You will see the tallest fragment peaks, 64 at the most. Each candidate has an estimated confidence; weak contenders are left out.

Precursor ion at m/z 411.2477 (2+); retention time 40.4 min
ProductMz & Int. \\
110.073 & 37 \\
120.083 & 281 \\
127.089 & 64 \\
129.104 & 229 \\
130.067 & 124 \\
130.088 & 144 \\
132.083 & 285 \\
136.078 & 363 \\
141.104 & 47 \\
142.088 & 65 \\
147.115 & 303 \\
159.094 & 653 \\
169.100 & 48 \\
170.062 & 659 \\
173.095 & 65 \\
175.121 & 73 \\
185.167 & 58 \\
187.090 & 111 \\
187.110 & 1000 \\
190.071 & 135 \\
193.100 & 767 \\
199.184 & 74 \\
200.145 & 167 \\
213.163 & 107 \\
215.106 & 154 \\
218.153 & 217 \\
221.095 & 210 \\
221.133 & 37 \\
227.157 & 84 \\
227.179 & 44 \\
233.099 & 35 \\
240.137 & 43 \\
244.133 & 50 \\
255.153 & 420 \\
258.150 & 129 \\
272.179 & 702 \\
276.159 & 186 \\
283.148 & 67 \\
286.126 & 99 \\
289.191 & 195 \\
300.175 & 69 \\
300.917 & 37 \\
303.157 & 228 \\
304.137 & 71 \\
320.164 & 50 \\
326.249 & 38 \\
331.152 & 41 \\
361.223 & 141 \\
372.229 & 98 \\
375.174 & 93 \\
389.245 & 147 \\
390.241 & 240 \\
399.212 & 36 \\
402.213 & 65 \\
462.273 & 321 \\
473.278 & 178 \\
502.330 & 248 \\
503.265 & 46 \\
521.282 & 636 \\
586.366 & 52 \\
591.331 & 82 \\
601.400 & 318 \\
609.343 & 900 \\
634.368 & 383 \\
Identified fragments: y1+ (147.115), y2+ (276.159), y3+ (389.245), y4+ (502.330), y5+ (601.400), b2+ (221.095), b3+ (320.164), y1-H2O+ (129.104), y1-NH3+ (130.088), y2-H2O+ (258.150), a2+ (193.100), VLI internal (326.249), imm Y (136.078)
Proposed sequence: GYVLIEK [confident, 99%]
PTMs: none | Molecular formula: C39H64N8O11 | Precursor mass error: +13.9 ppm | Intensity explained: 24% | Cleavages seen: 5 of 6 | Stretches of unproven order: G1-Y2

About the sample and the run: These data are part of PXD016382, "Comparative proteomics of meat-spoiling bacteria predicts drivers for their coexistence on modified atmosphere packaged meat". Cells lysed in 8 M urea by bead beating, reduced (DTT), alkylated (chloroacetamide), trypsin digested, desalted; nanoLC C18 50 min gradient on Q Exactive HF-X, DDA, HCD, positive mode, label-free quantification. Sample conditions: material: bacterial cells; medium: meat simulation medium; time: exponential growth phase. Cleavage enzyme: trypsin. For these measurements the instrument was Q Exactive HF-X and fragmentation was done by HCD.